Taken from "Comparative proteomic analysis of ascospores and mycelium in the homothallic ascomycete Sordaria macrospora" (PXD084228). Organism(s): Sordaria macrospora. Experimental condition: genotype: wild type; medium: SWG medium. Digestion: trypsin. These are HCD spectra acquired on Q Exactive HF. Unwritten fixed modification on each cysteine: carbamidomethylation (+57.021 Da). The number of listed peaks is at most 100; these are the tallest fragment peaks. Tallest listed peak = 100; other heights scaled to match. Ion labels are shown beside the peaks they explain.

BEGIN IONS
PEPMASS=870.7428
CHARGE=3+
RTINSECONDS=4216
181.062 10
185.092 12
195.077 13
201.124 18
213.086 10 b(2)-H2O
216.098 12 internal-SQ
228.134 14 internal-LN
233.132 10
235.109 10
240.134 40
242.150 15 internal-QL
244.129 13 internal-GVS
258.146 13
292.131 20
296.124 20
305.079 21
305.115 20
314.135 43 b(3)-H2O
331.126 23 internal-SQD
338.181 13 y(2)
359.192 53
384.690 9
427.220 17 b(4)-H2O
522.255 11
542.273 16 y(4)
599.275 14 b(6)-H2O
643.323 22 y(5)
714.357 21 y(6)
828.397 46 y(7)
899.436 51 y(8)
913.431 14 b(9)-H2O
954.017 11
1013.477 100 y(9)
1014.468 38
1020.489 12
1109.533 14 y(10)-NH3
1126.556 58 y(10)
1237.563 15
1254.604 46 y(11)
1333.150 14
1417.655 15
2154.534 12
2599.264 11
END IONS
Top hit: ETTIDGVSQDFYQLNANATGFYR
Posterior probability: 0.90
Other contenders: none found
PTMs: none
Molecular formula: C115H168N30O40
Calculated monoisotopic mass: 2609.2034 Da
Precursor error: +1.2 ppm
Explained intensity: 58%
Bond coverage: 9 of 22
Source protein: Leukotriene A-4 hydrolase homolog (SMACR_09169, A0A8S9A0X3)
Protein positions: 666-688
Order not fixed by the main ion series: E1-Y12, G20-F21, Y22-R23